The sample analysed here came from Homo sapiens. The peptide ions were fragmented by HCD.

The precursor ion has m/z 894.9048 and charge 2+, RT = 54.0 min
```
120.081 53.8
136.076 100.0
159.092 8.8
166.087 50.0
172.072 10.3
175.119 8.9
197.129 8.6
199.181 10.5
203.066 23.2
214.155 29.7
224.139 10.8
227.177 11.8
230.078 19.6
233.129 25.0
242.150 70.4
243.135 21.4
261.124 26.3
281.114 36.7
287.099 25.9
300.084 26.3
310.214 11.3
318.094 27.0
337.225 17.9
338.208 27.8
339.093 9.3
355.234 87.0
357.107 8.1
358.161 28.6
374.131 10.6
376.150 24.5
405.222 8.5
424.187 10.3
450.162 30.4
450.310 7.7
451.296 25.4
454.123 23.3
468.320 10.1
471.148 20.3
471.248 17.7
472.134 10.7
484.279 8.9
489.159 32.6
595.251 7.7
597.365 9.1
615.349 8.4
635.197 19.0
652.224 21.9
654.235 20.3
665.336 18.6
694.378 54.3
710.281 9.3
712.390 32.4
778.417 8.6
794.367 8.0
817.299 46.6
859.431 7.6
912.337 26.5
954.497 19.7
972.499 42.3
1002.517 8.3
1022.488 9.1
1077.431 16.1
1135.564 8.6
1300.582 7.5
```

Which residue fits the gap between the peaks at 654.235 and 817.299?
The gap equals 163.064 and corresponds to tyrosine (Y), which has a residue mass of 163.063.

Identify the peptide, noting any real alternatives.
QLIIEDPYYGNDSDF
ID confidence: confident, 99%

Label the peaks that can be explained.
166.087 = y1, 281.114 = y2, 654.235 = y6, 817.299 = y7, 1077.431 = y9, 242.150 = b2, 355.234 = b3, 468.320 = b4, 597.365 = b5, 712.390 = b6, 972.499 = b8, 1135.564 = b9, 224.139 = b2-H2O, 337.225 = b3-H2O, 338.208 = b3-NH3, 450.310 = b4-H2O, 451.296 = b4-NH3, 694.378 = b6-H2O, 954.497 = b8-H2O, 214.155 = a2, 172.072 = internal GN, 199.181 = internal LI-CO, 203.066 = internal DS, 227.177 = internal LI, 230.078 = internal ND, 233.129 = internal PY-CO, 243.135 = internal IE, 261.124 = internal PY, 287.099 = internal GND, 300.084 = internal DSD-H2O, 318.094 = internal DSD, 358.161 = internal IED, 374.131 = internal GNDS, 376.150 = internal DPY, 424.187 = internal PYY, 450.162 = internal YGND, 471.248 = internal IIED, 595.251 = internal PYYGN, 710.281 = internal PYYGND, 120.081 = immonium F, 136.076 = immonium Y

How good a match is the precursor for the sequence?
Error in ppm: +3.4 (calculated m/z 894.9018).

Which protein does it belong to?
Low molecular weight phosphotyrosine protein phosphatase (ACP1, P24666), residues 125 to 139.